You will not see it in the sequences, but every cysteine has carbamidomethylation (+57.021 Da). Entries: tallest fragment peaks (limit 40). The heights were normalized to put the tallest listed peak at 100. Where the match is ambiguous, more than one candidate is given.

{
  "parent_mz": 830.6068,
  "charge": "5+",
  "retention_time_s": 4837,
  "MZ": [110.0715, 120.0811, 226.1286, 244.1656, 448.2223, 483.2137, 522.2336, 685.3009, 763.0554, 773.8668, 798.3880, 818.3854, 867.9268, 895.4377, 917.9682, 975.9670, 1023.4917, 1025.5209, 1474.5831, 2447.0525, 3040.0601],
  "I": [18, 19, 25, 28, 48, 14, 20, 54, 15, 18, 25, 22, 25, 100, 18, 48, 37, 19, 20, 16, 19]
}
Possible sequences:
* LRGEQ(+0.98)MASYFGHSVAVTDVNGDGRHDLLVGAPLYMESR (confidence 0.35)
* LRGEQMASYFGHSVAVTDVNGDGRHDLLVGAPLYMESR selected as M+1 (confidence 0.05)
* LRGEQMASYFGHSVAVTDVN(+0.98)GDGRHDLLVGAPLYMESR (confidence 0.05)
* anything else (confidence 0.55)
Neutral mass: 4147.998 Da
Ion assignments, taking the likeliest candidate: [(522.2336, "y4"), (685.3009, "y5"), (798.3880, "y6"), (895.4377, "y7"), (448.2223, "y7++"), (1023.4917, "y9"), (818.3854, "b15++"), (867.9268, "b16++"), (975.9670, "b18++"), (773.8668, "b14-H2O++"), (110.0715, "imm(H)"), (120.0811, "imm(F)")]

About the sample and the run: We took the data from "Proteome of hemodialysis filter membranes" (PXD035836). Organism: Homo sapiens. Experimental condition: material: hemodialysis membrane eluate; clinical group: end stage renal disease; treatment: hemodialysis; extract: chaotropic buffer elution; time: day 9; method: Orbitrap Exploris 480 with FAIMS. The digesting enzyme was trypsin. Dissociation method: HCD.